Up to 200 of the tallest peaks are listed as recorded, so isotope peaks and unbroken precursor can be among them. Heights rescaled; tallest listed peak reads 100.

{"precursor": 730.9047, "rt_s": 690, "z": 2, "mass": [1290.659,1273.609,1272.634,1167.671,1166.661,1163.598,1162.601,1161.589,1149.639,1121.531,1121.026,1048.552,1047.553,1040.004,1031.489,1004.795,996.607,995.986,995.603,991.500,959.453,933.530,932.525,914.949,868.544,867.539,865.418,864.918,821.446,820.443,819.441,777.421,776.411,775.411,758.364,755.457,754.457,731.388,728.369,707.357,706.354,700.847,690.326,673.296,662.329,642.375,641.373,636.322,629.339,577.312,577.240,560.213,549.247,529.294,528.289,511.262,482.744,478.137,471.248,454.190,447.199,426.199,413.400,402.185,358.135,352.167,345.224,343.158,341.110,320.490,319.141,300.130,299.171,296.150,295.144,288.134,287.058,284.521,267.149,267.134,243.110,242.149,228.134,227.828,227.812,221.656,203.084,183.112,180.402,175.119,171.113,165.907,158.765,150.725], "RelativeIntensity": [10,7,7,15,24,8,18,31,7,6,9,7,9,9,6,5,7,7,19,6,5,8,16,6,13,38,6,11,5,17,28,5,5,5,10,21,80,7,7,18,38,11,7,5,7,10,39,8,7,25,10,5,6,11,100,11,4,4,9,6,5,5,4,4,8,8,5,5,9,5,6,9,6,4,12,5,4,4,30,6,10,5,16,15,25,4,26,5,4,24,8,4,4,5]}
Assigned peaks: 175.119 is y1 +R, 528.289 is y4 +PQQ, 641.373 is y5 +I, 754.457 is y6 +I, 867.539 is y7 +I, 995.603 is y8 +Q, 1166.661 is y10 +GN, 295.144 is b2 +FF, 352.167 is b3 +G, 511.262 is y4-NH3, 1149.639 is y10-NH3, 577.240 is b5-NH3, 690.326 is b6-NH3, 267.149 is a2, 242.149 is internal-QI, 243.110 is internal-NQ, 300.130 is internal-GNQ, 319.141 is internal-FGN, 447.199 is internal-FGNQ, 296.150 is b2 isotope, 529.294 is y4 isotope, 642.375 is y5 isotope, 755.457 is y6 isotope, 868.544 is y7 isotope, 996.607 is y8 isotope, 1167.671 is y10 isotope
Best candidate: FFGNQIIIPQQR
Confidence: firm
PTMs: none
Chemical formula: C68H105N19O17
Theoretical neutral mass: 1459.7936 Da
Mass error: +0.9 ppm
Cleavages seen: 8 of 11
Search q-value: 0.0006
Observed mass: 1459.795 Da

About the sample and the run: The enzyme used for digestion was trypsin. The mass spectrometer used for acquisition was Orbitrap Exploris 240.